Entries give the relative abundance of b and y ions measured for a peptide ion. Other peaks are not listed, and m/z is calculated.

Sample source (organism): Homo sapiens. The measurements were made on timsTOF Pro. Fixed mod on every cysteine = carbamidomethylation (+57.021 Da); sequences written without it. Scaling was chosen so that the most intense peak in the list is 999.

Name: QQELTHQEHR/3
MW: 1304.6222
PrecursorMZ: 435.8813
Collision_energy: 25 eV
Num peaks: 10
312.178 456 y(2)
353.673 345 y(5) 2+
404.196 345 y(6) 2+
441.220 312 y(3)
460.738 370 y(7) 2+
525.260 259 y(8) 2+
566.263 95 b(9) 2+
569.279 999 y(4)
706.338 189 y(5)
807.386 243 y(6)

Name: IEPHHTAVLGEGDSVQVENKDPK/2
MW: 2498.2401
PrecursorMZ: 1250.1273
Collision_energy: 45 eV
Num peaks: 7
244.166 961 y(2)
359.193 509 y(3)
715.352 735 b(6)
730.373 245 y(6)
786.389 999 b(7)
1143.600 207 y(10)
1356.654 189 b(13)

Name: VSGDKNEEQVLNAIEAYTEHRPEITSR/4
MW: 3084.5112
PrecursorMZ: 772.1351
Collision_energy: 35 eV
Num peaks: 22
359.156 371 b(4)
494.223 999 b(9) 2+
498.273 283 y(8) 2+
543.757 504 b(10) 2+
562.794 371 y(9) 2+
601.294 230 b(6)
657.320 300 b(12) 2+
692.839 230 b(13) 2+
694.849 451 y(11) 2+
702.378 88 y(6)
730.368 398 y(12) 2+
749.381 186 b(14) 2+
794.889 477 y(13) 2+
849.421 203 b(16) 2+
851.431 557 y(14) 2+
859.379 645 b(8)
886.950 398 y(15) 2+
943.971 310 y(16) 2+
987.438 371 b(9)
1086.506 619 b(10)
1114.077 106 y(19) 2+
1384.670 133 b(13)

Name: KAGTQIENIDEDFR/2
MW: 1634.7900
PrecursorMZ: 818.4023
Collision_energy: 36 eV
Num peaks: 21
322.187 999 y(2)
358.208 132 b(4)
437.214 443 y(3)
486.267 151 b(5)
566.257 400 y(4)
599.351 372 b(6)
681.284 254 y(5)
728.394 184 b(7)
794.368 174 y(6)
842.437 231 b(8)
908.411 99 y(7)
955.521 160 b(9)
1037.453 297 y(8)
1070.548 47 b(10)
1150.537 184 y(9)
1199.590 160 b(11)
1278.596 104 y(10)
1314.617 203 b(12)
1379.644 137 y(11)
1436.665 52 y(12)
1507.702 170 y(13)